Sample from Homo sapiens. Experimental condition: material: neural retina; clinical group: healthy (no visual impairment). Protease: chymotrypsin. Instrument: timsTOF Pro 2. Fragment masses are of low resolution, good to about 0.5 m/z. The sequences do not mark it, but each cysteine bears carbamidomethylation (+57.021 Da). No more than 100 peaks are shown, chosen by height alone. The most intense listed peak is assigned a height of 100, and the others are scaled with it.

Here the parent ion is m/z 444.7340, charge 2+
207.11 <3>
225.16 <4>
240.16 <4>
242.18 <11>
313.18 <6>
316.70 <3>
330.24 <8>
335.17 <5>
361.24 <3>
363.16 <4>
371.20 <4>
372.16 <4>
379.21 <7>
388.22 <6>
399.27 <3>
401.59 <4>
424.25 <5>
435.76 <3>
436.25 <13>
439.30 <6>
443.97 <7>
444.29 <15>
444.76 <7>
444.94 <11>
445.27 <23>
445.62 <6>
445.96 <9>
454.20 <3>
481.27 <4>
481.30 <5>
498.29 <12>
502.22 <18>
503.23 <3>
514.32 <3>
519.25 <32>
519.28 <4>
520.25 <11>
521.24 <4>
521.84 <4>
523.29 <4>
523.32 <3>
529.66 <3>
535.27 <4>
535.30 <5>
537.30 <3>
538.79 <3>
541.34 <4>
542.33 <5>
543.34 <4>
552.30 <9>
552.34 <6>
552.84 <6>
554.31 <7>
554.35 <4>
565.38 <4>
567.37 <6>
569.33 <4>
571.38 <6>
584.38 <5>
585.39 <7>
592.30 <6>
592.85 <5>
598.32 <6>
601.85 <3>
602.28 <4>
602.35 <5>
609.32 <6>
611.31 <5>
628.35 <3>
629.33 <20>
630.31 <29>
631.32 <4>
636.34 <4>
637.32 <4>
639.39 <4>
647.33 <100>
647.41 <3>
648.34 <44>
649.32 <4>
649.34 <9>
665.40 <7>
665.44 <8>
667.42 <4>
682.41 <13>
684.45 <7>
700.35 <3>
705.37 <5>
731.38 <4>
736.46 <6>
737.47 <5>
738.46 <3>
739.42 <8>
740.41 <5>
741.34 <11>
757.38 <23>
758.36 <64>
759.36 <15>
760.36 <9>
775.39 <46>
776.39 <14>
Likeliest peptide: LQKPSQGM
How sure: 0.98
Other possibilities: -
Modified residues: none | Calculated monoisotopic mass: 887.4535 Da | Precursor mass error: -0.0 ppm | Intensity explained: 47% | Backbone bonds with an ion: 6 of 7 | Source protein: Dihydropyrimidinase-related protein 1 (CRMP1, Q14194) | Taxon: Homo sapiens | Observed mass: 887.453 Da | Termini: one end was not made by the enzyme
Ion assignments:
| m/z | ion |
|---|---|
| 207.11 | y2 |
| 225.16 | b2-NH3 |
| 242.18 | b2 |
| 335.17 | y3 |
| 502.22 | y5-NH3 |
| 503.23 | y5-NH3 M+1 |
| 519.25 | y5 |
| 537.30 | b5-NH3 |
| 554.31 | b5 |
| 629.33 | y6-H2O |
| 630.31 | y6-NH3 |
| 631.32 | y6-NH3 M+1 |
| 647.33 | y6 |
| 665.44 | b6-NH3 |
| 682.41 | b6 |
| 739.42 | b7 |
| 740.41 | b7 M+1 |
| 757.38 | y7-H2O |
| 758.36 | y7-NH3 |
| 759.36 | y7-NH3 M+1 |
| 775.39 | y7 |
| 776.39 | y7 M+1 |